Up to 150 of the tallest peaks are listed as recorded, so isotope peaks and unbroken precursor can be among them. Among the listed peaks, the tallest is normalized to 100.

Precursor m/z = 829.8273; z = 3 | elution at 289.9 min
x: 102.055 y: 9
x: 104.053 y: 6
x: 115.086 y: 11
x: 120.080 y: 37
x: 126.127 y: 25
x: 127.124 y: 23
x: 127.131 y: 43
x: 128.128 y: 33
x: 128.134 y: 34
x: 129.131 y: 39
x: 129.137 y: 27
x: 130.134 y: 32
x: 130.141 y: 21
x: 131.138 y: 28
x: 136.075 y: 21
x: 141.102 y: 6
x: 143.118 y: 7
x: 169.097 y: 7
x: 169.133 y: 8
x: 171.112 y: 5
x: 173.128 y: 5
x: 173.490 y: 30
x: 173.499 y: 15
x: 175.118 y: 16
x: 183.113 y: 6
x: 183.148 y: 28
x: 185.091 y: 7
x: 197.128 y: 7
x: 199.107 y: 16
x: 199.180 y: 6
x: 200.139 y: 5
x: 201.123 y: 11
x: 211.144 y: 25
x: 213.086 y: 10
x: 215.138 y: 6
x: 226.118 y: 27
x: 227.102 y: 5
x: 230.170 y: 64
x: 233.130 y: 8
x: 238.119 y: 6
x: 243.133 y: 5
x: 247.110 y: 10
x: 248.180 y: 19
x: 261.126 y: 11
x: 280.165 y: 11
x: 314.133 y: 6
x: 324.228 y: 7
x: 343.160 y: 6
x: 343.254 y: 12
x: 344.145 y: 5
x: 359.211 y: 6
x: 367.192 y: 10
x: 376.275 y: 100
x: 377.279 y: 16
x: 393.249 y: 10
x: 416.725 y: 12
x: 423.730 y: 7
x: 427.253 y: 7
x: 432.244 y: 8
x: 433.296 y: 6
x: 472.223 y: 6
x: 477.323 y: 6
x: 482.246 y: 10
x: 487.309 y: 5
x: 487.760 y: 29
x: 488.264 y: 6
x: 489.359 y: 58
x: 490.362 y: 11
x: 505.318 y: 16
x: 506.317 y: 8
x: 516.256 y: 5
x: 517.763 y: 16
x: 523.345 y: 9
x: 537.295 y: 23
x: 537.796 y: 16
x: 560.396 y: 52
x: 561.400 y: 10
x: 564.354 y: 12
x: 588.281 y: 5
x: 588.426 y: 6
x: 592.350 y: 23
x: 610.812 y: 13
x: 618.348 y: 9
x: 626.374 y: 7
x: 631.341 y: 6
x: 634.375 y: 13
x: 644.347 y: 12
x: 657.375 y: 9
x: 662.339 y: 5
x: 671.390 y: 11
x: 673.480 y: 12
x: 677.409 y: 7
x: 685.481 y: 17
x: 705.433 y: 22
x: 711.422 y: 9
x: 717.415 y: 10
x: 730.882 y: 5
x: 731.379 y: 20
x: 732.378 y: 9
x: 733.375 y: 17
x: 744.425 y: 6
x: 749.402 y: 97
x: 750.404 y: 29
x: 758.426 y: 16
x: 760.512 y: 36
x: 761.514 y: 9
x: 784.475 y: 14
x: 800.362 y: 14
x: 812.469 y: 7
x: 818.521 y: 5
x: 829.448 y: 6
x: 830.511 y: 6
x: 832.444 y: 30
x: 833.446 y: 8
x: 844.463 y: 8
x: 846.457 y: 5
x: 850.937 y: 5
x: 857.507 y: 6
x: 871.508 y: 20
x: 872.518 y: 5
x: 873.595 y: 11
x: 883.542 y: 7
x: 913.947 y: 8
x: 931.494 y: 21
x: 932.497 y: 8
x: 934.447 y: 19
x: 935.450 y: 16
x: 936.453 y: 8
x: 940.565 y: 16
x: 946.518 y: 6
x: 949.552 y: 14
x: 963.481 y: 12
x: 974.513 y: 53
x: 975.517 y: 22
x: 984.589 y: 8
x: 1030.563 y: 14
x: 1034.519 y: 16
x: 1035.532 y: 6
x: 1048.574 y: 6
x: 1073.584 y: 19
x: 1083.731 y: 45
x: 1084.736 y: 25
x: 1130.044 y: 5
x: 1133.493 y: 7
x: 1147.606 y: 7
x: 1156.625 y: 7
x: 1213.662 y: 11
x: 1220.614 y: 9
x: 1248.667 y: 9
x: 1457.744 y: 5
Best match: (+229.16)-IYQDPQVM(+15.99)LAPLISIALK(+229.16)
Confidence in the match: very strong
Calculated monoisotopic mass: 2486.4588 Da
Mass error: +0.5 ppm
Share of listed intensity explained: 46%
Observed mass: 2486.460 Da
Ions assigned: 104.053 M immonium | 126.127 reporter ion | 127.124 reporter ion | 127.131 reporter ion | 128.128 reporter ion | 128.134 reporter ion | 129.131 reporter ion | 129.137 reporter ion | 130.134 reporter ion | 130.141 reporter ion | 131.138 reporter ion | 136.075 Y immonium | 230.170 tag ion | 324.228 int. PLI | 343.254 b1 | 376.275 y1 | 377.279 y1+i | 472.223 int. PQVM(+15.99) | 489.359 y2 | 490.362 y2+i | 560.396 y3 | 561.400 y3+i | 634.375 b3 | 673.480 y4 | 749.402 b4 | 750.404 b4+i | 760.512 y5 | 761.514 y5+i | 846.457 b5 | 873.595 y6 | 946.518 a6 | 974.513 b6 | 975.517 b6+i | 1073.584 b7 | 1083.731 y8 | 1084.736 y8+i | 1156.625 b8-64 | 1220.614 b8

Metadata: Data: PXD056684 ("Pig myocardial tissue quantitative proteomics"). Species sampled: Sus scrofa domesticus. Experimental condition: strain: Large White; material: myocardial tissue. For digestion, trypsin was used. Recorded with HCD fragmentation (instrument: Orbitrap Fusion).